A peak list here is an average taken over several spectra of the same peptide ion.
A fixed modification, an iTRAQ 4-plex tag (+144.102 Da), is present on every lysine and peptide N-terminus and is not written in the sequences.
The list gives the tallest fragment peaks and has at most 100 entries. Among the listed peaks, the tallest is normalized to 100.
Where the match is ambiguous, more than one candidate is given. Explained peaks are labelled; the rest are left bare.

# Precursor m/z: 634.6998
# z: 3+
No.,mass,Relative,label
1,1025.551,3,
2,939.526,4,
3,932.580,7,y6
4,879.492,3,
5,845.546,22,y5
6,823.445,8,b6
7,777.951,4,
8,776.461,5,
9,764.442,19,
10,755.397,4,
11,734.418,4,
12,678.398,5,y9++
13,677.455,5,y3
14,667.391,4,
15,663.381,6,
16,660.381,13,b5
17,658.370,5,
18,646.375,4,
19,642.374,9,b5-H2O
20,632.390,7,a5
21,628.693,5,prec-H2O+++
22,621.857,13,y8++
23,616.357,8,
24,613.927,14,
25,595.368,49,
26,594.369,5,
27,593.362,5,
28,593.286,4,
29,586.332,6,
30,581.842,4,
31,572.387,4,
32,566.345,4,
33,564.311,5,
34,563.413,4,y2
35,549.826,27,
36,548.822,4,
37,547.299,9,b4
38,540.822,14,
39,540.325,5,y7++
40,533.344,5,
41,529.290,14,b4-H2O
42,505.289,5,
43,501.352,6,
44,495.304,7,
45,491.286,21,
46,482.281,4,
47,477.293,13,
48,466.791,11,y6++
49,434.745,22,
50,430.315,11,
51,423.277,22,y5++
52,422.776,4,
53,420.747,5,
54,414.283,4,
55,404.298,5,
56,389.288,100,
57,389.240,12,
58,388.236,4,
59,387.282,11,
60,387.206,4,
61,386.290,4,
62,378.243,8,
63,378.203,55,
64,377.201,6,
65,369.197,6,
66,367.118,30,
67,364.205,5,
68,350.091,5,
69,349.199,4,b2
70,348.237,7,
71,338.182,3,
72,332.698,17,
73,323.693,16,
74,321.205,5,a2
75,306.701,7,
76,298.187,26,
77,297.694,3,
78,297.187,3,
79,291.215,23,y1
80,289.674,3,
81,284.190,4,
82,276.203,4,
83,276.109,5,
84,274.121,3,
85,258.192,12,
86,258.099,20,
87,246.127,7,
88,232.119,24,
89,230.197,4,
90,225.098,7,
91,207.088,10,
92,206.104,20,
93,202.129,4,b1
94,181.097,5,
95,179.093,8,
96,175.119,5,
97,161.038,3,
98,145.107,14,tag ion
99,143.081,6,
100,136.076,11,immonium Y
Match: GFPTIYFSPANKK
Estimated probability: 99%
Molecular formula: C83[13C]9H140N19[15N]3O21
Backbone bonds with an ion: 10 of 12
Stretches of unproven order: P3-T4, P9-A10

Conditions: The sample was obtained from Plasmodium falciparum. Fragment ions were generated by HCD.